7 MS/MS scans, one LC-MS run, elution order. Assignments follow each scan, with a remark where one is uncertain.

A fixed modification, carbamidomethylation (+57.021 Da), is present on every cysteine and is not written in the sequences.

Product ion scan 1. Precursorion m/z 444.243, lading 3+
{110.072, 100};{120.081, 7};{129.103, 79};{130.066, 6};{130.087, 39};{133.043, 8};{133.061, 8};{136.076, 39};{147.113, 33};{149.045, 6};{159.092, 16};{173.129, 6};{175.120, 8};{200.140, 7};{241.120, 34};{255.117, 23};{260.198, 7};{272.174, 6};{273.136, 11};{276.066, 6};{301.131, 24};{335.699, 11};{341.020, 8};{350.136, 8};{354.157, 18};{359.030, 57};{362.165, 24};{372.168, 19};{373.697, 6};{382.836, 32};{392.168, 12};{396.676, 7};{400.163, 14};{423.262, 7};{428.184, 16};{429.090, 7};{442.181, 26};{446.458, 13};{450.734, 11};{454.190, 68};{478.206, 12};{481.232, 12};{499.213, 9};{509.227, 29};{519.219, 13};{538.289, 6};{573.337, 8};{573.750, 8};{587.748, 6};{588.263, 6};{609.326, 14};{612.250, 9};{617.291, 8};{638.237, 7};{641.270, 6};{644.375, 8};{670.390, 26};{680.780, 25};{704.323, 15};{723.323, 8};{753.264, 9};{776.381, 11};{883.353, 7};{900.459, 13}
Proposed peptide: QTTMAKPAEVVR - 0.90
Calculated mass: 1329.7075 Da
Residues the ladder does not order: Q1-K6, A8-V11
Ion assignments:
{110.072, 100} ?;{120.081, 7} ?;{129.103, 79} ?;{130.066, 6} ?;{130.087, 39} ?;{133.043, 8} ?;{133.061, 8} ?;{136.076, 39} ?;{147.113, 33} ?;{149.045, 6} ?;{159.092, 16} ?;{173.129, 6} ?;{175.120, 8} y_1;{200.140, 7} ?;{241.120, 34} ?;{255.117, 23} ?;{260.198, 7} ?;{272.174, 6} ?;{273.136, 11} ?;{276.066, 6} ?;{301.131, 24} ?;{335.699, 11} y_6^2;{341.020, 8} ?;{350.136, 8} ?;{354.157, 18} ?;{359.030, 57} ?;{362.165, 24} ?;{372.168, 19} ?;{373.697, 6} ?;{382.836, 32} ?;{392.168, 12} ?;{396.676, 7} ?;{400.163, 14} ?;{423.262, 7} ?;{428.184, 16} ?;{429.090, 7} ?;{442.181, 26} ?;{446.458, 13} ?;{450.734, 11} ?;{454.190, 68} ?;{478.206, 12} ?;{481.232, 12} ?;{499.213, 9} ?;{509.227, 29} ?;{519.219, 13} ?;{538.289, 6} ?;{573.337, 8} y_5;{573.750, 8} ?;{587.748, 6} ?;{588.263, 6} ?;{609.326, 14} ?;{612.250, 9} ?;{617.291, 8} ?;{638.237, 7} ?;{641.270, 6} ?;{644.375, 8} ?;{670.390, 26} y_6;{680.780, 25} ?;{704.323, 15} ?;{723.323, 8} ?;{753.264, 9} ?;{776.381, 11} ?;{883.353, 7} ?;{900.459, 13} ?

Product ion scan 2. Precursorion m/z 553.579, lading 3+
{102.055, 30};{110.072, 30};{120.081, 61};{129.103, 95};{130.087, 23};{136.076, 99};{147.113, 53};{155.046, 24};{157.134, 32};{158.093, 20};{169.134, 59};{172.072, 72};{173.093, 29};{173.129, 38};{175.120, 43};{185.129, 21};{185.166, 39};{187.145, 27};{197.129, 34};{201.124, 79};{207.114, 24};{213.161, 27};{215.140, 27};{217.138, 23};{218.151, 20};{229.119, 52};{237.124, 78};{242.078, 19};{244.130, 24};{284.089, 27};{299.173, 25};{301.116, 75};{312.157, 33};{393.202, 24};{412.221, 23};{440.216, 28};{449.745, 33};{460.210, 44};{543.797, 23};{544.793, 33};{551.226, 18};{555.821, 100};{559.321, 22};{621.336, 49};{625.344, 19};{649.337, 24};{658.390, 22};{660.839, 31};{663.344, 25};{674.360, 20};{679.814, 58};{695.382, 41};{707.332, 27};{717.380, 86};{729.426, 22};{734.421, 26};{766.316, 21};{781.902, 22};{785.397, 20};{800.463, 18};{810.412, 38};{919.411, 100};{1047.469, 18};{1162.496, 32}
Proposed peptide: NGEPVDGAPDYMTHR - 0.99
Calculated mass: 1657.7155 Da
Residues the ladder does not order: N1-G2, P4-V5, G7-A8, P9-D10, Y11-H14
Ion assignments:
{102.055, 30} immonium E;{110.072, 30} immonium H;{120.081, 61} ?;{129.103, 95} ?;{130.087, 23} ?;{136.076, 99} immonium Y;{147.113, 53} ?;{155.046, 24} b_2-NH3;{157.134, 32} ?;{158.093, 20} y_1-NH3;{169.134, 59} ?;{172.072, 72} b_2;{173.093, 29} ?;{173.129, 38} ?;{175.120, 43} y_1;{185.129, 21} ?;{185.166, 39} ?;{187.145, 27} ?;{197.129, 34} ?;{201.124, 79} ?;{207.114, 24} ?;{213.161, 27} ?;{215.140, 27} ?;{217.138, 23} ?;{218.151, 20} ?;{229.119, 52} ?;{237.124, 78} ?;{242.078, 19} ?;{244.130, 24} ?;{284.089, 27} b_3-NH3;{299.173, 25} ?;{301.116, 75} b_3;{312.157, 33} internal PVD;{393.202, 24} ?;{412.221, 23} ?;{440.216, 28} internal PVDGA;{449.745, 33} ?;{460.210, 44} y_7^2;{543.797, 23} ?;{544.793, 33} ?;{551.226, 18} ?;{555.821, 100} ?;{559.321, 22} ?;{621.336, 49} ?;{625.344, 19} ?;{649.337, 24} ?;{658.390, 22} ?;{660.839, 31} ?;{663.344, 25} ?;{674.360, 20} ?;{679.814, 58} y_12^2;{695.382, 41} ?;{707.332, 27} y_5;{717.380, 86} ?;{729.426, 22} ?;{734.421, 26} ?;{766.316, 21} ?;{781.902, 22} ?;{785.397, 20} ?;{800.463, 18} ?;{810.412, 38} ?;{919.411, 100} y_7;{1047.469, 18} y_9;{1162.496, 32} y_10

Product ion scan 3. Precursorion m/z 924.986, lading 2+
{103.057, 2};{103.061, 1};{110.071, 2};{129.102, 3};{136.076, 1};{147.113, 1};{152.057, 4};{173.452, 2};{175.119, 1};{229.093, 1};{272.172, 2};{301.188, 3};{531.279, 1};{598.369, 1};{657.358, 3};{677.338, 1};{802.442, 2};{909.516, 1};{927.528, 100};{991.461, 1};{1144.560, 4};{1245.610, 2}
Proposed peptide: NMPEGTVVHNVELKPGK - 0.60
Ion assignments:
{103.057, 2} ?;{103.061, 1} ?;{110.071, 2} immonium H;{129.102, 3} y_1-H2O;{136.076, 1} ?;{147.113, 1} y_1;{152.057, 4} ?;{173.452, 2} ?;{175.119, 1} ?;{229.093, 1} ?;{272.172, 2} ?;{301.188, 3} y_3;{531.279, 1} ?;{598.369, 1} ?;{657.358, 3} ?;{677.338, 1} ?;{802.442, 2} y_15^2;{909.516, 1} ?;{927.528, 100} ?;{991.461, 1} ?;{1144.560, 4} ?;{1245.610, 2} ?

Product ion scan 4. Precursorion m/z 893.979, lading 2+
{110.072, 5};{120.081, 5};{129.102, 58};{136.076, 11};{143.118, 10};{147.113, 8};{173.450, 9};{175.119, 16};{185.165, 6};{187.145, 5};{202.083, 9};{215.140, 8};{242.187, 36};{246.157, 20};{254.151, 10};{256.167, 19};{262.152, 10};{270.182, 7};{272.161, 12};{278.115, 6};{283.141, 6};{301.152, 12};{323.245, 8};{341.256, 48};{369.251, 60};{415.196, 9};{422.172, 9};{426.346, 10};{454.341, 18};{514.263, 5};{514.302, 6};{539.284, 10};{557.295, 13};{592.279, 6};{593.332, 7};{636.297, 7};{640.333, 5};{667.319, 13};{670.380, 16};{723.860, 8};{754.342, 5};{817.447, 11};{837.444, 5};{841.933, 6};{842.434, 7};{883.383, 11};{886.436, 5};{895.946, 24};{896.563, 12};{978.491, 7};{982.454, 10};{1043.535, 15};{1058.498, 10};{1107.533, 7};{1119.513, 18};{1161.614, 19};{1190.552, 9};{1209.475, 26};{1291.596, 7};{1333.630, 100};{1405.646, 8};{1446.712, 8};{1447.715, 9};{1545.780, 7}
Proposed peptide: IKVIPEETQLSSAESR - 0.99
Calculated mass: 1785.9472 Da
Residues the ladder does not order: P5-E6, T8-L10, S11-E14
Ion assignments:
{110.072, 5} ?;{120.081, 5} ?;{129.102, 58} ?;{136.076, 11} ?;{143.118, 10} ?;{147.113, 8} ?;{173.450, 9} ?;{175.119, 16} y_1;{185.165, 6} ?;{187.145, 5} ?;{202.083, 9} ?;{215.140, 8} ?;{242.187, 36} b_2;{246.157, 20} ?;{254.151, 10} ?;{256.167, 19} ?;{262.152, 10} y_2;{270.182, 7} ?;{272.161, 12} ?;{278.115, 6} ?;{283.141, 6} ?;{301.152, 12} ?;{323.245, 8} b_3-H2O;{341.256, 48} b_3;{369.251, 60} ?;{415.196, 9} ?;{422.172, 9} ?;{426.346, 10} a_4;{454.341, 18} b_4;{514.263, 5} ?;{514.302, 6} ?;{539.284, 10} ?;{557.295, 13} ?;{592.279, 6} ?;{593.332, 7} ?;{636.297, 7} y_6;{640.333, 5} ?;{667.319, 13} y_12^2;{670.380, 16} ?;{723.860, 8} y_13^2;{754.342, 5} ?;{817.447, 11} ?;{837.444, 5} y_15^2;{841.933, 6} ?;{842.434, 7} ?;{883.383, 11} ?;{886.436, 5} ?;{895.946, 24} ?;{896.563, 12} ?;{978.491, 7} y_9;{982.454, 10} ?;{1043.535, 15} ?;{1058.498, 10} ?;{1107.533, 7} y_10;{1119.513, 18} ?;{1161.614, 19} ?;{1190.552, 9} ?;{1209.475, 26} ?;{1291.596, 7} ?;{1333.630, 100} y_12;{1405.646, 8} ?;{1446.712, 8} y_13;{1447.715, 9} y_13 13C;{1545.780, 7} y_14

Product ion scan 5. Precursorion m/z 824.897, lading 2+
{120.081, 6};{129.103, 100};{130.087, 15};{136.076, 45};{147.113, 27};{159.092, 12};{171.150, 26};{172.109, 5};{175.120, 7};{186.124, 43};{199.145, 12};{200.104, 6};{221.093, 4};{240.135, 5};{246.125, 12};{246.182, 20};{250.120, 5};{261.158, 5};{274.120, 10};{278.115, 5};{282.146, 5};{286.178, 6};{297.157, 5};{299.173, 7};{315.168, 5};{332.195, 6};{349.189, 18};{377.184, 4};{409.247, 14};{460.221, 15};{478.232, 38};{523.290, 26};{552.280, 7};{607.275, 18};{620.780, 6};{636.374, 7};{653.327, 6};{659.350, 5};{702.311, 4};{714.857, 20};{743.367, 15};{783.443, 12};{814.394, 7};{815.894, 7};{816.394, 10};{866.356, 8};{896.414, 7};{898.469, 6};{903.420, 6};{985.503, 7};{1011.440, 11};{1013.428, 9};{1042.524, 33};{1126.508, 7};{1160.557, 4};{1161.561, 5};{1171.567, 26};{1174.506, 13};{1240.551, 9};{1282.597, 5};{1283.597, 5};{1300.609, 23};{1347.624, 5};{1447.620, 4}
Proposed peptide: YGKEEGSDFINYVK - 0.99
Calculated mass: 1647.7781 Da
Residues the ladder does not order: none
Ion assignments:
{120.081, 6} immonium F;{129.103, 100} y_1-H2O;{130.087, 15} y_1-NH3;{136.076, 45} immonium Y;{147.113, 27} y_1;{159.092, 12} ?;{171.150, 26} ?;{172.109, 5} ?;{175.120, 7} ?;{186.124, 43} internal GK;{199.145, 12} ?;{200.104, 6} ?;{221.093, 4} b_2;{240.135, 5} ?;{246.125, 12} ?;{246.182, 20} y_2;{250.120, 5} internal NY-CO;{261.158, 5} ?;{274.120, 10} ?;{278.115, 5} internal NY;{282.146, 5} ?;{286.178, 6} ?;{297.157, 5} internal GKE-H2O;{299.173, 7} ?;{315.168, 5} internal GKE;{332.195, 6} ?;{349.189, 18} b_3;{377.184, 4} internal NYV;{409.247, 14} y_3;{460.221, 15} b_4-H2O;{478.232, 38} b_4;{523.290, 26} y_4;{552.280, 7} ?;{607.275, 18} b_5;{620.780, 6} b_11^2;{636.374, 7} y_5;{653.327, 6} ?;{659.350, 5} ?;{702.311, 4} b_12^2;{714.857, 20} y_12^2;{743.367, 15} y_13^2;{783.443, 12} y_6;{814.394, 7} ?;{815.894, 7} parent-H2O^2;{816.394, 10} parent-H2O^2 13C;{866.356, 8} b_8;{896.414, 7} ?;{898.469, 6} y_7;{903.420, 6} ?;{985.503, 7} y_8;{1011.440, 11} ?;{1013.428, 9} b_9;{1042.524, 33} y_9;{1126.508, 7} b_10;{1160.557, 4} ?;{1161.561, 5} ?;{1171.567, 26} y_10;{1174.506, 13} ?;{1240.551, 9} b_11;{1282.597, 5} y_11-H2O;{1283.597, 5} y_11-H2O 13C;{1300.609, 23} y_11;{1347.624, 5} ?;{1447.620, 4} ?

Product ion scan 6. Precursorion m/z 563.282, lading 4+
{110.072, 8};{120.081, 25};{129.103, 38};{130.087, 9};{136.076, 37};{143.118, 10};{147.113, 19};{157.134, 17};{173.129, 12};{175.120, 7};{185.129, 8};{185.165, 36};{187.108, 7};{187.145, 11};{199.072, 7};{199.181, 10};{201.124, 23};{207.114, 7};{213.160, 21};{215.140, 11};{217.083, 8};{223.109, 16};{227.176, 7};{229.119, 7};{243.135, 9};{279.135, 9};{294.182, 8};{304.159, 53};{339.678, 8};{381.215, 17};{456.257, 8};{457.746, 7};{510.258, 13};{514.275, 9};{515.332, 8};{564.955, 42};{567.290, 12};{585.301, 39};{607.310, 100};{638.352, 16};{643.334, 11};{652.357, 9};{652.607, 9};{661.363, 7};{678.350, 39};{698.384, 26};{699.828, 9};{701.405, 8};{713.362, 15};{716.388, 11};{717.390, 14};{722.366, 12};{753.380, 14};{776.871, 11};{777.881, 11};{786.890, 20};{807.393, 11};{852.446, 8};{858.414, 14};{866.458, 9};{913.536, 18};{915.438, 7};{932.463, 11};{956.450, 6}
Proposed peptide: ARLDEICGKIEASEAPESFK - 0.99
Calculated mass: 2249.0998 Da
Residues the ladder does not order: A1-D4, K9-E11, A12-S13
Ion assignments:
{110.072, 8} ?;{120.081, 25} immonium F;{129.103, 38} y_1-H2O;{130.087, 9} y_1-NH3;{136.076, 37} ?;{143.118, 10} ?;{147.113, 19} y_1;{157.134, 17} ?;{173.129, 12} ?;{175.120, 7} ?;{185.129, 8} ?;{185.165, 36} ?;{187.108, 7} ?;{187.145, 11} ?;{199.072, 7} internal SE-H2O;{199.181, 10} ?;{201.124, 23} internal LD-CO;{207.114, 7} ?;{213.160, 21} ?;{215.140, 11} internal EI-CO;{217.083, 8} internal SE;{223.109, 16} ?;{227.176, 7} ?;{229.119, 7} internal LD;{243.135, 9} internal EI;{279.135, 9} ?;{294.182, 8} y_2;{304.159, 53} y_5^2;{339.678, 8} y_6^2;{381.215, 17} y_3;{456.257, 8} b_4;{457.746, 7} ?;{510.258, 13} y_4;{514.275, 9} ?;{515.332, 8} ?;{564.955, 42} ?;{567.290, 12} b_5-H2O;{585.301, 39} b_5;{607.310, 100} y_5;{638.352, 16} ?;{643.334, 11} b_11^2;{652.357, 9} ?;{652.607, 9} ?;{661.363, 7} ?;{678.350, 39} y_6;{698.384, 26} b_6;{699.828, 9} ?;{701.405, 8} ?;{713.362, 15} b_13-H2O^2;{716.388, 11} ?;{717.390, 14} ?;{722.366, 12} b_13^2;{753.380, 14} ?;{776.871, 11} y_14^2;{777.881, 11} b_14-H2O^2;{786.890, 20} b_14^2;{807.393, 11} y_7;{852.446, 8} ?;{858.414, 14} b_7;{866.458, 9} ?;{913.536, 18} ?;{915.438, 7} b_8;{932.463, 11} ?;{956.450, 6} ?

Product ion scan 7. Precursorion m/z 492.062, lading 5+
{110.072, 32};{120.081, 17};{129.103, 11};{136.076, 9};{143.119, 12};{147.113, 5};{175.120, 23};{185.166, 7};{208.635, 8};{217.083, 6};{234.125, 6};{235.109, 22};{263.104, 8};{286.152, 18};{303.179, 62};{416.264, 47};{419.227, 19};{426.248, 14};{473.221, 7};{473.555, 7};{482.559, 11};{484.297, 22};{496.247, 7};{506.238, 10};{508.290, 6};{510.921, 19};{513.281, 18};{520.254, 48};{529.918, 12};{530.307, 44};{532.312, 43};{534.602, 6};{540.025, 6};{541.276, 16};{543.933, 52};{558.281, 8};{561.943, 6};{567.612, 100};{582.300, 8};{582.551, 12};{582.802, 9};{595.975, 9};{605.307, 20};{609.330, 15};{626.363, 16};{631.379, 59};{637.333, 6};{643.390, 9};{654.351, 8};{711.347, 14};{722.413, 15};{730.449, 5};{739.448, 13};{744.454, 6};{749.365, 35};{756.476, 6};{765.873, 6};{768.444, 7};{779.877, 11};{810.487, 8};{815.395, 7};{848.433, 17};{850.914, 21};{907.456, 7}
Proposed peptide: LGIHTDIYHANEGHAALLNLQR - 0.90
Calculated mass: 2455.2720 Da
Residues the ladder does not order: L1-D6, I7-G13
Ion assignments:
{110.072, 32} immonium H;{120.081, 17} ?;{129.103, 11} ?;{136.076, 9} immonium Y;{143.119, 12} a_2;{147.113, 5} ?;{175.120, 23} y_1;{185.166, 7} ?;{208.635, 8} y_3^2;{217.083, 6} internal TD;{234.125, 6} ?;{235.109, 22} ?;{263.104, 8} ?;{286.152, 18} y_2-NH3;{303.179, 62} y_2;{416.264, 47} y_3;{419.227, 19} ?;{426.248, 14} ?;{473.221, 7} ?;{473.555, 7} ?;{482.559, 11} ?;{484.297, 22} ?;{496.247, 7} ?;{506.238, 10} ?;{508.290, 6} ?;{510.921, 19} ?;{513.281, 18} y_4-NH3;{520.254, 48} b_14^3;{529.918, 12} ?;{530.307, 44} y_4;{532.312, 43} ?;{534.602, 6} ?;{540.025, 6} ?;{541.276, 16} ?;{543.933, 52} b_15^3;{558.281, 8} ?;{561.943, 6} ?;{567.612, 100} b_16^3;{582.300, 8} ?;{582.551, 12} ?;{582.802, 9} ?;{595.975, 9} ?;{605.307, 20} b_17^3;{609.330, 15} ?;{626.363, 16} y_5-NH3;{631.379, 59} ?;{637.333, 6} b_6;{643.390, 9} y_5;{654.351, 8} ?;{711.347, 14} b_13^2;{722.413, 15} ?;{730.449, 5} ?;{739.448, 13} y_6-NH3;{744.454, 6} ?;{749.365, 35} ?;{756.476, 6} y_6;{765.873, 6} ?;{768.444, 7} ?;{779.877, 11} b_14^2;{810.487, 8} y_7-NH3;{815.395, 7} b_15^2;{848.433, 17} ?;{850.914, 21} b_16^2;{907.456, 7} b_17^2

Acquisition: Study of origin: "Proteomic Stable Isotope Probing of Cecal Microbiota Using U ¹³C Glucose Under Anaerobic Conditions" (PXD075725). Proteomic stable isotope probing was used to identify active members of mouse cecal microbiota that assimilate carbon from glucose. Cecal microbiota were incubated anaerobically in deoxygenated M9 medium with 100% U-13C glucose, and proteins were analysed by metaproteomics to measure 13C incorporation. Proteins extracted from anaerobic cultures, FASP trypsin digestion (30 kDa filters), desalted; 1 µg peptides on XSelect CSH C18 nanoLC, 90 min gradient, Orbitrap Fusion DDA, HCD MS2 at 30,000 resolution, 5 m/z isolation window. Sample conditions: organism: mouse cecal microbiota; treatment: 100% U-13C glucose labelling; medium: deoxygenated M9 medium with 0.3 g/L sodium thioglycolate; setting: anaerobic incubation. enzyme=trypsin. Instrument used: Orbitrap Fusion Lumos. Fragmentation used: HCD.